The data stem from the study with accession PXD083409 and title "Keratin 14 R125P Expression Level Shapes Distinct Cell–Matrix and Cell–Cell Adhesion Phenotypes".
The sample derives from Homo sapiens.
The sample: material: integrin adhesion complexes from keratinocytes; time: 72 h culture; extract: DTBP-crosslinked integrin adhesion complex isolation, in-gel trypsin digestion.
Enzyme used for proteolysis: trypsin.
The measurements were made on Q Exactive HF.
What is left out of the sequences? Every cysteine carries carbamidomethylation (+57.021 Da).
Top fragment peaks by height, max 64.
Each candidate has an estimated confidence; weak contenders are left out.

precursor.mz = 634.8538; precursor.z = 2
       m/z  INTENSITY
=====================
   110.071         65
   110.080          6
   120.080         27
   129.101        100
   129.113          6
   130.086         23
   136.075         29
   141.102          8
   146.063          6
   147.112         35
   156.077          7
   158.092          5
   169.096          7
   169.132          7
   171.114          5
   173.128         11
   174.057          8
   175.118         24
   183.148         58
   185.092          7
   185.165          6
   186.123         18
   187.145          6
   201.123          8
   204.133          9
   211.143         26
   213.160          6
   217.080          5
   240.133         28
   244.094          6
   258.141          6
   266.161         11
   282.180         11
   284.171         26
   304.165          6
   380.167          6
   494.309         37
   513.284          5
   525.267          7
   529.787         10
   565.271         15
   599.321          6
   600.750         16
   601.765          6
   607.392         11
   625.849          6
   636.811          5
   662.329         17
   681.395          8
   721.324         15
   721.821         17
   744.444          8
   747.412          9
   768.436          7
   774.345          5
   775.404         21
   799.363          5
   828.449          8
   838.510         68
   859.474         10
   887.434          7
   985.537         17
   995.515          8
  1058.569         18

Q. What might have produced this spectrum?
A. PIAQDHLPLHK
Assignment confidence: 90%

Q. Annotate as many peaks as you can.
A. 110.071 imm. H | 129.101 y1-18 | 130.086 y1-17 | 147.112 y1 | 183.148 a2 | 211.143 b2 | 266.161 y2-18 | 282.180 b3 | 284.171 y2 | 494.309 y4 | 525.267 b5 | 529.787 y9(2+) | 607.392 y5 | 625.849 prec-18(2+) | 662.329 b6 | 744.444 y6 | 747.412 a7 | 775.404 b7 | 859.474 y7 | 985.537 b9 | 1058.569 y9

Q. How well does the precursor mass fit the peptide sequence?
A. Using the theoretical m/z of 634.8591, one obtains an error of -8.4 ppm.